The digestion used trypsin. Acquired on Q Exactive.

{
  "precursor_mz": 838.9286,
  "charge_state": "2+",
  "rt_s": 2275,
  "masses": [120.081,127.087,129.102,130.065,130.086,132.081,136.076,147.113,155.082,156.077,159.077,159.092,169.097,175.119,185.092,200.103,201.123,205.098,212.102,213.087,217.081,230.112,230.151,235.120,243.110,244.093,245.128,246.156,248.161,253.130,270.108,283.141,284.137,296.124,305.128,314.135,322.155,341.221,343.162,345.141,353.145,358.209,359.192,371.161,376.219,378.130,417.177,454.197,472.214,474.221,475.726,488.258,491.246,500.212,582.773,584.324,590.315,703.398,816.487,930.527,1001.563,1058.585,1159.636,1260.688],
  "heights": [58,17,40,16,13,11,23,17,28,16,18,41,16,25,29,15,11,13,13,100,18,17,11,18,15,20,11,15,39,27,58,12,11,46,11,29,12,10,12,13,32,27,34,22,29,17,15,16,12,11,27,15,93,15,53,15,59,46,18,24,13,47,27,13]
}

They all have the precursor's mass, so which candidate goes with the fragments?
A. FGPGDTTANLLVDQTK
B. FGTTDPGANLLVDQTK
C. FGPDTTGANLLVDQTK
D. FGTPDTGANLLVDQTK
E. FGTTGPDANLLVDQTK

C (FGPDTTGANLLVDQTK).

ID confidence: near certain
Marked peaks: 147.113: y1, 248.161: y2, 376.219: y3, 491.246: y4, 590.315: y5, 703.398: y6, 816.487: y7, 930.527: y8, 1001.563: y9, 1058.585: y10, 1159.636: y11, 1260.688: y12, 205.098: b2, 417.177: b4, 129.102: y1-H2O, 130.086: y1-NH3, 230.151: y2-H2O, 358.209: y3-H2O, 359.192: y3-NH3, 474.221: y4-NH3, 284.137: b3-H2O, 500.212: b5-H2O, 212.102: internal-TGA-H2O, 230.112: internal-TGA, 243.110: internal-GAN, 270.108: internal-GPD, 296.124: internal-PDT-H2O, 314.135: internal-PDT, 341.221: internal-NLL, 343.162: internal-VDQ, 345.141: internal-DQT, 120.081: F immonium